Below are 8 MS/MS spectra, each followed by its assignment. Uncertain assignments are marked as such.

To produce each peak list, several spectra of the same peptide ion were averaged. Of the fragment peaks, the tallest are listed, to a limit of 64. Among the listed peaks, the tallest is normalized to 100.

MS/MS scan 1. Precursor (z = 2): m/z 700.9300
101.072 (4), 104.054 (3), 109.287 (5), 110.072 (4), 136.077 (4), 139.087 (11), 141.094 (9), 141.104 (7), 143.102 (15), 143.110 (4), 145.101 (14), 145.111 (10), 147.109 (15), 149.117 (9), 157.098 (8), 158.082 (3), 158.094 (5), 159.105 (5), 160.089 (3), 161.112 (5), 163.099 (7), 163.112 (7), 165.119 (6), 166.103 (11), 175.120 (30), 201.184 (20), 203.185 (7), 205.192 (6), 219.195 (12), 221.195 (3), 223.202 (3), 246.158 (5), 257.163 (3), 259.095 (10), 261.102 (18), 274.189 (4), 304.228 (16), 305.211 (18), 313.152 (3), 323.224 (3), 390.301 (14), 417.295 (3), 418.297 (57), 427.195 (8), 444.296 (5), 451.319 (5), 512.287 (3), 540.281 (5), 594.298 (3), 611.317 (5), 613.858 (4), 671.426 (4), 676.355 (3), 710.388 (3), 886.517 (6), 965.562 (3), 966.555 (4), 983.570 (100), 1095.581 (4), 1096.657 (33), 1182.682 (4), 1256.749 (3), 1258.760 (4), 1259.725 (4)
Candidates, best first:
* [iTRAQ8plex]-LPSQNIAVVR, very high, 99%
Mods: an iTRAQ 8-plex tag on the N-terminus | Bonds covered: 6 of 9 | Stretches of unproven order: S3-Q4, N5-I6, A7-V8
Identified fragments:
101.072 4 immonium Q
104.054 3 unassigned
109.287 5 unassigned
110.072 4 unassigned
136.077 4 unassigned
139.087 11 unassigned
141.094 9 unassigned
141.104 7 unassigned
143.102 15 unassigned
143.110 4 unassigned
145.101 14 unassigned
145.111 10 unassigned
147.109 15 unassigned
149.117 9 unassigned
157.098 8 unassigned
158.082 3 unassigned
158.094 5 y1-NH3
159.105 5 unassigned
160.089 3 unassigned
161.112 5 unassigned
163.099 7 unassigned
163.112 7 unassigned
165.119 6 unassigned
166.103 11 unassigned
175.120 30 y1
201.184 20 unassigned
203.185 7 unassigned
205.192 6 unassigned
219.195 12 unassigned
221.195 3 unassigned
223.202 3 unassigned
246.158 5 unassigned
257.163 3 y2-NH3
259.095 10 unassigned
261.102 18 unassigned
274.189 4 y2
304.228 16 unassigned
305.211 18 whole tag
313.152 3 internal PSQ
323.224 3 unassigned
390.301 14 a1
417.295 3 unassigned
418.297 57 b1
427.195 8 internal PSQN
444.296 5 y4
451.319 5 unassigned
512.287 3 unassigned
540.281 5 internal PSQNI
594.298 3 unassigned
611.317 5 internal PSQNIA
613.858 4 unassigned
671.426 4 y6
676.355 3 unassigned
710.388 3 unassigned
886.517 6 y8
965.562 3 y9-H2O
966.555 4 unassigned
983.570 100 y9
1095.581 4 unassigned
1096.657 33 unassigned
1182.682 4 unassigned
1256.749 3 unassigned
1258.760 4 unassigned
1259.725 4 unassigned

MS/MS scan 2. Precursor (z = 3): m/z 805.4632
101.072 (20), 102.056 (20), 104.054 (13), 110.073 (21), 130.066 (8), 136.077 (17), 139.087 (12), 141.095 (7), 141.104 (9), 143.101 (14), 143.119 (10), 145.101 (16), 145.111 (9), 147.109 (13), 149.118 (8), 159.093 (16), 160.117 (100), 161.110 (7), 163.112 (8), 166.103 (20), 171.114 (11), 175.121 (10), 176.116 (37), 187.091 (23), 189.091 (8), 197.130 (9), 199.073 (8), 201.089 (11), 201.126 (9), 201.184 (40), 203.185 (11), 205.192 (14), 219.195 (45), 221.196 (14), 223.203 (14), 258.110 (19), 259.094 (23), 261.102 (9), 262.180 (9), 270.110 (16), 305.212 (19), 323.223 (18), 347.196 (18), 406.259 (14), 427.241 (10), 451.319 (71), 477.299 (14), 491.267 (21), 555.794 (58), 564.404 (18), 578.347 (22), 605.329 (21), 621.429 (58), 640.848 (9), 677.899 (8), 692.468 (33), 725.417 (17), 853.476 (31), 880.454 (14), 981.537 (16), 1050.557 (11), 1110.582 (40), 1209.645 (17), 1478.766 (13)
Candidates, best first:
* [iTRAQ8plex]-TATFQQEVAESILAGIK[iTRAQ8plex], very high, 99%
Mods: an iTRAQ 8-plex tag on the N-terminus and an iTRAQ 8-plex tag on K17 | Bonds covered: 12 of 16 | Stretches of unproven order: A9-L13
Identified fragments:
101.072 20 immonium Q
102.056 20 immonium E
104.054 13 unassigned
110.073 21 unassigned
130.066 8 unassigned
136.077 17 unassigned
139.087 12 unassigned
141.095 7 unassigned
141.104 9 unassigned
143.101 14 unassigned
143.119 10 unassigned
145.101 16 unassigned
145.111 9 unassigned
147.109 13 unassigned
149.118 8 unassigned
159.093 16 unassigned
160.117 100 unassigned
161.110 7 unassigned
163.112 8 unassigned
166.103 20 unassigned
171.114 11 unassigned
175.121 10 unassigned
176.116 37 unassigned
187.091 23 unassigned
189.091 8 unassigned
197.130 9 unassigned
199.073 8 unassigned
201.089 11 unassigned
201.126 9 unassigned
201.184 40 unassigned
203.185 11 unassigned
205.192 14 unassigned
219.195 45 unassigned
221.196 14 unassigned
223.203 14 unassigned
258.110 19 unassigned
259.094 23 unassigned
261.102 9 unassigned
262.180 9 unassigned
270.110 16 unassigned
305.212 19 whole tag
323.223 18 unassigned
347.196 18 unassigned
406.259 14 b1
427.241 10 unassigned
451.319 71 y1
477.299 14 b2
491.267 21 unassigned
555.794 58 unassigned
564.404 18 y2
578.347 22 b3
605.329 21 unassigned
621.429 58 y3
640.848 9 unassigned
677.899 8 unassigned
692.468 33 y4
725.417 17 b4
853.476 31 b5
880.454 14 unassigned
981.537 16 b6
1050.557 11 unassigned
1110.582 40 b7
1209.645 17 b8
1478.766 13 unassigned

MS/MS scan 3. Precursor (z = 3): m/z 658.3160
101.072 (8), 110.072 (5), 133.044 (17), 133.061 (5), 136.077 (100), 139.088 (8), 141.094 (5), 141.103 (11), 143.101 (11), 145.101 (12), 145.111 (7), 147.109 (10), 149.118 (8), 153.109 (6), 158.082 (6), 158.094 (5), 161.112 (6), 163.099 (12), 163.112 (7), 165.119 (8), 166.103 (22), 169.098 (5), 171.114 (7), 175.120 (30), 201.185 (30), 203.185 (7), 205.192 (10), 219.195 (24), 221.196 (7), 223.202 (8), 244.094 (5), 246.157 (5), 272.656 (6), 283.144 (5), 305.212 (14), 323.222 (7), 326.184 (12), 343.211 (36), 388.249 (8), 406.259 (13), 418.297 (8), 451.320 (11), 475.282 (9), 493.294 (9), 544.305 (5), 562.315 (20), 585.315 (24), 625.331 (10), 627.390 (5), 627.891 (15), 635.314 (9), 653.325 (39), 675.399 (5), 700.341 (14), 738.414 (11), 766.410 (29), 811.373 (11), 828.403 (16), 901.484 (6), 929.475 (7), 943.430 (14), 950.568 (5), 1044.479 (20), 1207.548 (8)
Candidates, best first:
* [iTRAQ8plex]-TSC[Carbamidomethyl]LYTDQDNQPAR, very high, 99%
Mods: an iTRAQ 8-plex tag on the N-terminus and carbamidomethylation on C3 | Bonds covered: 12 of 13 | Stretches of unproven order: N10-Q11
Identified fragments:
101.072 8 immonium Q
110.072 5 unassigned
133.044 17 immonium C(cam)
133.061 5 unassigned
136.077 100 immonium Y
139.088 8 unassigned
141.094 5 unassigned
141.103 11 internal PA-CO
143.101 11 unassigned
145.101 12 unassigned
145.111 7 unassigned
147.109 10 unassigned
149.118 8 unassigned
153.109 6 unassigned
158.082 6 unassigned
158.094 5 y1-NH3
161.112 6 unassigned
163.099 12 unassigned
163.112 7 unassigned
165.119 8 unassigned
166.103 22 unassigned
169.098 5 internal PA
171.114 7 unassigned
175.120 30 y1
201.185 30 unassigned
203.185 7 unassigned
205.192 10 unassigned
219.195 24 unassigned
221.196 7 unassigned
223.202 8 unassigned
244.094 5 internal DQ
246.157 5 y2
272.656 6 unassigned
283.144 5 unassigned
305.212 14 whole tag
323.222 7 unassigned
326.184 12 y3-NH3
343.211 36 y3
388.249 8 unassigned
406.259 13 b1
418.297 8 unassigned
451.320 11 unassigned
475.282 9 b2-H2O
493.294 9 b2
544.305 5 unassigned
562.315 20 unassigned
585.315 24 y5
625.331 10 a3
627.390 5 unassigned
627.891 15 unassigned
635.314 9 b3-H2O
653.325 39 b3
675.399 5 unassigned
700.341 14 y6
738.414 11 a4
766.410 29 b4
811.373 11 y7-NH3
828.403 16 y7
901.484 6 a5
929.475 7 b5
943.430 14 y8
950.568 5 unassigned
1044.479 20 y9
1207.548 8 y10

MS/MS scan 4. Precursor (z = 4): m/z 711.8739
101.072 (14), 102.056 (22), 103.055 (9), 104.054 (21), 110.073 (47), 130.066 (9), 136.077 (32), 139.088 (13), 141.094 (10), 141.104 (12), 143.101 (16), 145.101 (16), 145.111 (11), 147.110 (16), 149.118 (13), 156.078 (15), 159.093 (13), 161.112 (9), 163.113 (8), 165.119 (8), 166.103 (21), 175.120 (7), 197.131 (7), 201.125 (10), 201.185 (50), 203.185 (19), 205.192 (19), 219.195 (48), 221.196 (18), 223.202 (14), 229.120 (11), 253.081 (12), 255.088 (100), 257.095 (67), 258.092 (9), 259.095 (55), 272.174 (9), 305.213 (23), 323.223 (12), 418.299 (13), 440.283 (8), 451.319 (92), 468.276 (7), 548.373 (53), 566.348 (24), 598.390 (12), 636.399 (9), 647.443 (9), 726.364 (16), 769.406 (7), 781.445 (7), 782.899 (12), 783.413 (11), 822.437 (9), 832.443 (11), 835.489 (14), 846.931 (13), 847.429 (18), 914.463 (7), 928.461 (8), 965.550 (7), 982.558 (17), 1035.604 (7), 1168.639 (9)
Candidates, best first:
* [iTRAQ8plex]-SIQDSLYTDHIDYLMFFK[iTRAQ8plex], low, 60%
* something else, low, 40%
Identified fragments:
101.072 14 immonium Q
102.056 22 unassigned
103.055 9 unassigned
104.054 21 immonium M
110.073 47 immonium H
130.066 9 unassigned
136.077 32 immonium Y
139.088 13 unassigned
141.094 10 unassigned
141.104 12 unassigned
143.101 16 unassigned
145.101 16 unassigned
145.111 11 unassigned
147.110 16 unassigned
149.118 13 unassigned
156.078 15 unassigned
159.093 13 unassigned
161.112 9 unassigned
163.113 8 unassigned
165.119 8 unassigned
166.103 21 unassigned
175.120 7 unassigned
197.131 7 unassigned
201.125 10 unassigned
201.185 50 unassigned
203.185 19 unassigned
205.192 19 unassigned
219.195 48 unassigned
221.196 18 unassigned
223.202 14 unassigned
229.120 11 unassigned
253.081 12 unassigned
255.088 100 unassigned
257.095 67 unassigned
258.092 9 unassigned
259.095 55 unassigned
272.174 9 unassigned
305.213 23 whole tag
323.223 12 unassigned
418.299 13 unassigned
440.283 8 unassigned
451.319 92 y1
468.276 7 unassigned
548.373 53 unassigned
566.348 24 unassigned
598.390 12 y2
636.399 9 unassigned
647.443 9 unassigned
726.364 16 unassigned
769.406 7 unassigned
781.445 7 unassigned
782.899 12 unassigned
783.413 11 unassigned
822.437 9 unassigned
832.443 11 unassigned
835.489 14 unassigned
846.931 13 b12++
847.429 18 b12++ isotope
914.463 7 unassigned
928.461 8 b13++
965.550 7 unassigned
982.558 17 unassigned
1035.604 7 unassigned
1168.639 9 unassigned

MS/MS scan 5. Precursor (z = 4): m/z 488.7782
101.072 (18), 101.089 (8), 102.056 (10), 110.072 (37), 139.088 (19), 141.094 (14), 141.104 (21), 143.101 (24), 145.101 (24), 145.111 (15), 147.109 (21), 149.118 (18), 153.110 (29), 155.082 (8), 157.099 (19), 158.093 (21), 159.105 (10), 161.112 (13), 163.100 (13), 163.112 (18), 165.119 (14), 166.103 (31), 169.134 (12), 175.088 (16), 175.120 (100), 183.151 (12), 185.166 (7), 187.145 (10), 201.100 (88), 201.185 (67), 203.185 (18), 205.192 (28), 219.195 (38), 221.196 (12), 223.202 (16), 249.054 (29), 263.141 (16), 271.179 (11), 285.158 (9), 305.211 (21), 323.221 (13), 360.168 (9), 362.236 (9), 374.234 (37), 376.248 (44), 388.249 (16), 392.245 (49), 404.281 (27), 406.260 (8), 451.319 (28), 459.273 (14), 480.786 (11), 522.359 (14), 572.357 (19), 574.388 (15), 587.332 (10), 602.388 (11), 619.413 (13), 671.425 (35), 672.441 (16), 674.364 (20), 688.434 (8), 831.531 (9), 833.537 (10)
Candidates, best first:
* [iTRAQ8plex]-TQDGETLVGQPAK[iTRAQ8plex], high, 90%
Mods: an iTRAQ 8-plex tag on the N-terminus and an iTRAQ 8-plex tag on K13 | Bonds covered: 5 of 12 | Stretches of unproven order: Q2-G9
Identified fragments:
101.072 18 immonium Q
101.089 8 unassigned
102.056 10 immonium E
110.072 37 unassigned
139.088 19 unassigned
141.094 14 unassigned
141.104 21 unassigned
143.101 24 unassigned
145.101 24 unassigned
145.111 15 unassigned
147.109 21 unassigned
149.118 18 unassigned
153.110 29 unassigned
155.082 8 unassigned
157.099 19 unassigned
158.093 21 unassigned
159.105 10 unassigned
161.112 13 unassigned
163.100 13 unassigned
163.112 18 unassigned
165.119 14 unassigned
166.103 31 unassigned
169.134 12 unassigned
175.088 16 unassigned
175.120 100 unassigned
183.151 12 unassigned
185.166 7 unassigned
187.145 10 unassigned
201.100 88 unassigned
201.185 67 unassigned
203.185 18 unassigned
205.192 28 unassigned
219.195 38 unassigned
221.196 12 unassigned
223.202 16 unassigned
249.054 29 unassigned
263.141 16 unassigned
271.179 11 unassigned
285.158 9 unassigned
305.211 21 whole tag
323.221 13 unassigned
360.168 9 unassigned
362.236 9 unassigned
374.234 37 y4++
376.248 44 unassigned
388.249 16 unassigned
392.245 49 unassigned
404.281 27 unassigned
406.260 8 b1
451.319 28 y1
459.273 14 unassigned
480.786 11 unassigned
522.359 14 y2
572.357 19 unassigned
574.388 15 unassigned
587.332 10 unassigned
602.388 11 y3-NH3
619.413 13 y3
671.425 35 unassigned
672.441 16 unassigned
674.364 20 unassigned
688.434 8 unassigned
831.531 9 unassigned
833.537 10 unassigned

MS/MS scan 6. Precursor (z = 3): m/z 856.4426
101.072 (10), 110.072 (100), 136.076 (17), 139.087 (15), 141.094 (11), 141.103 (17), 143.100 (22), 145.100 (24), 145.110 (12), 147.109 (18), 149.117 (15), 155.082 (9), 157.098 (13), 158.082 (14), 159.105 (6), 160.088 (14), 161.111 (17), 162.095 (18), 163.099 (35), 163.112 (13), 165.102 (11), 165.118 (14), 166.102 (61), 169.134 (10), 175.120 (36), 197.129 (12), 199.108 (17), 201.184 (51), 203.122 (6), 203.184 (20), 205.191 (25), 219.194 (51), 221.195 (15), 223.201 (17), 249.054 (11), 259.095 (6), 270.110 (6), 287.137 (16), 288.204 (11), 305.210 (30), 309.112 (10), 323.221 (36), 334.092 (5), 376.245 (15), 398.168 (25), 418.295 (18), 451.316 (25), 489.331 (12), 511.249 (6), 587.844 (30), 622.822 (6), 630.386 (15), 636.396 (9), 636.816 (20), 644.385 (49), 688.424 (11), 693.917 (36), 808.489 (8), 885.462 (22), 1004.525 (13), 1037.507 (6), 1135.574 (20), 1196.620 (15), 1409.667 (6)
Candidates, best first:
* [iTRAQ8plex]-LGTQANN[Deamidated]MHVWSDATGQK[iTRAQ8plex], low, 55%
* [iTRAQ8plex]-LGTQAN[Deamidated]NMHVWSDATGQK[iTRAQ8plex], very low, 35%
These differ only in where the modification sits.
Identified fragments under the best match:
101.072 10 immonium Q
110.072 100 immonium H
136.076 17 unassigned
139.087 15 unassigned
141.094 11 unassigned
141.103 17 unassigned
143.100 22 unassigned
145.100 24 unassigned
145.110 12 unassigned
147.109 18 unassigned
149.117 15 unassigned
155.082 9 unassigned
157.098 13 unassigned
158.082 14 unassigned
159.105 6 unassigned
160.088 14 unassigned
161.111 17 unassigned
162.095 18 unassigned
163.099 35 unassigned
163.112 13 unassigned
165.102 11 unassigned
165.118 14 unassigned
166.102 61 unassigned
169.134 10 unassigned
175.120 36 unassigned
197.129 12 unassigned
199.108 17 unassigned
201.184 51 unassigned
203.122 6 unassigned
203.184 20 unassigned
205.191 25 unassigned
219.194 51 unassigned
221.195 15 unassigned
223.201 17 unassigned
249.054 11 unassigned
259.095 6 unassigned
270.110 6 unassigned
287.137 16 unassigned
288.204 11 unassigned
305.210 30 whole tag
309.112 10 unassigned
323.221 36 unassigned
334.092 5 unassigned
376.245 15 unassigned
398.168 25 unassigned
418.295 18 b1
451.316 25 y1
489.331 12 unassigned
511.249 6 unassigned
587.844 30 unassigned
622.822 6 unassigned
630.386 15 unassigned
636.396 9 y3
636.816 20 b9++
644.385 49 unassigned
688.424 11 unassigned
693.917 36 unassigned
808.489 8 y5
885.462 22 unassigned
1004.525 13 b7
1037.507 6 unassigned
1135.574 20 b8
1196.620 15 y8
1409.667 6 unassigned

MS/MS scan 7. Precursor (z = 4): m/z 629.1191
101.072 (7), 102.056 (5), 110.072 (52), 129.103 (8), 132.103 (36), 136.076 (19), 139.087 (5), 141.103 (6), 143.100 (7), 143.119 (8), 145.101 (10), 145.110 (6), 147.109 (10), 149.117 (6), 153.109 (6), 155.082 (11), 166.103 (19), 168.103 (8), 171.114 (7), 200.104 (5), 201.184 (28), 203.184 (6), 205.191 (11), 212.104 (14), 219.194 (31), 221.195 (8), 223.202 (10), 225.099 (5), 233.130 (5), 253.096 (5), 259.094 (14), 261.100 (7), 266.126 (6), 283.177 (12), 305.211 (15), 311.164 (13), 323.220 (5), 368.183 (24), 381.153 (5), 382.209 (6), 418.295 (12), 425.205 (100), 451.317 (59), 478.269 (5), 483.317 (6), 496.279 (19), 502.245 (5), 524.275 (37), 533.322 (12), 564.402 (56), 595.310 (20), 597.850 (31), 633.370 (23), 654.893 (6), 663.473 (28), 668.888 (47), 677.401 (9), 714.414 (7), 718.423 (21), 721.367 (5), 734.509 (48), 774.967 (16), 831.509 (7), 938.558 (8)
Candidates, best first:
* [iTRAQ8plex]-LDK[iTRAQ8plex]NDAAVLLVDHQAGLL, very high, 99%
Mods: an iTRAQ 8-plex tag on the N-terminus and an iTRAQ 8-plex tag on K3 | Bonds covered: 12 of 17 | Stretches of unproven order: N4-D5, V11-D12, H13-Q14, A15-L17
Identified fragments:
101.072 7 immonium Q
102.056 5 unassigned
110.072 52 immonium H
129.103 8 unassigned
132.103 36 y1
136.076 19 unassigned
139.087 5 unassigned
141.103 6 unassigned
143.100 7 unassigned
143.119 8 unassigned
145.101 10 unassigned
145.110 6 unassigned
147.109 10 unassigned
149.117 6 unassigned
153.109 6 unassigned
155.082 11 unassigned
166.103 19 unassigned
168.103 8 unassigned
171.114 7 unassigned
200.104 5 unassigned
201.184 28 unassigned
203.184 6 unassigned
205.191 11 unassigned
212.104 14 unassigned
219.194 31 unassigned
221.195 8 unassigned
223.202 10 unassigned
225.099 5 unassigned
233.130 5 unassigned
253.096 5 unassigned
259.094 14 unassigned
261.100 7 unassigned
266.126 6 unassigned
283.177 12 unassigned
305.211 15 whole tag
311.164 13 unassigned
323.220 5 unassigned
368.183 24 unassigned
381.153 5 internal DHQ
382.209 6 unassigned
418.295 12 b1
425.205 100 unassigned
451.317 59 unassigned
478.269 5 unassigned
483.317 6 b3++
496.279 19 unassigned
502.245 5 unassigned
524.275 37 unassigned
533.322 12 b2
564.402 56 unassigned
595.310 20 unassigned
597.850 31 b5++
633.370 23 b6++
654.893 6 unassigned
663.473 28 unassigned
668.888 47 b7++
677.401 9 unassigned
714.414 7 b14+++
718.423 21 b8++
721.367 5 unassigned
734.509 48 unassigned
774.967 16 b9++
831.509 7 b10++
938.558 8 b12++

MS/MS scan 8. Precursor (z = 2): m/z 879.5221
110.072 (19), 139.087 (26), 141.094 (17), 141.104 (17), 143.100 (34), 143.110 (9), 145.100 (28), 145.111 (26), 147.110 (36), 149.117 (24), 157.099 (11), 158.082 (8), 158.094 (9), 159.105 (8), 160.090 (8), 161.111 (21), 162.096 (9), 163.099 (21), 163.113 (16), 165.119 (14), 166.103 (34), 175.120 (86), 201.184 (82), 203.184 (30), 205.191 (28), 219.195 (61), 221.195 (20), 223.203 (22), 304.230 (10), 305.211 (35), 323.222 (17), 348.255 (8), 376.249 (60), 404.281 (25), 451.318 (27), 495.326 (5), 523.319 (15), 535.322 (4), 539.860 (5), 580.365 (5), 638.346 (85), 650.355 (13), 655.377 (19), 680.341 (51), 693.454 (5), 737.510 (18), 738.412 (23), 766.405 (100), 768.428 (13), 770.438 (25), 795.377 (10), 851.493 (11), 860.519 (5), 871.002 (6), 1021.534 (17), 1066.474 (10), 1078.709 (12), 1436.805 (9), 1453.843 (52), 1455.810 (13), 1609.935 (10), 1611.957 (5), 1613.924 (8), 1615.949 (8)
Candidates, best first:
* [iTRAQ8plex]-K[iTRAQ8plex]LIDATFADR, high, 90%
Mods: an iTRAQ 8-plex tag on the N-terminus and an iTRAQ 8-plex tag on K1 | Bonds covered: 4 of 9 | Stretches of unproven order: A5-D9
Identified fragments:
110.072 19 unassigned
139.087 26 unassigned
141.094 17 unassigned
141.104 17 unassigned
143.100 34 unassigned
143.110 9 unassigned
145.100 28 unassigned
145.111 26 unassigned
147.110 36 unassigned
149.117 24 unassigned
157.099 11 unassigned
158.082 8 unassigned
158.094 9 y1-NH3
159.105 8 unassigned
160.090 8 unassigned
161.111 21 unassigned
162.096 9 unassigned
163.099 21 unassigned
163.113 16 unassigned
165.119 14 unassigned
166.103 34 unassigned
175.120 86 y1
201.184 82 unassigned
203.184 30 unassigned
205.191 28 unassigned
219.195 61 unassigned
221.195 20 unassigned
223.203 22 unassigned
304.230 10 unassigned
305.211 35 whole tag
323.222 17 unassigned
348.255 8 unassigned
376.249 60 unassigned
404.281 25 unassigned
451.318 27 unassigned
495.326 5 unassigned
523.319 15 unassigned
535.322 4 unassigned
539.860 5 unassigned
580.365 5 unassigned
638.346 85 unassigned
650.355 13 unassigned
655.377 19 unassigned
680.341 51 y6
693.454 5 unassigned
737.510 18 b1
738.412 23 unassigned
766.405 100 unassigned
768.428 13 unassigned
770.438 25 unassigned
795.377 10 y7
851.493 11 unassigned
860.519 5 unassigned
871.002 6 prec-NH3++
1021.534 17 y9
1066.474 10 unassigned
1078.709 12 b4
1436.805 9 unassigned
1453.843 52 unassigned
1455.810 13 unassigned
1609.935 10 unassigned
1611.957 5 unassigned
1613.924 8 unassigned
1615.949 8 unassigned

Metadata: Species sampled: Escherichia coli. Which fragmentation method? HCD.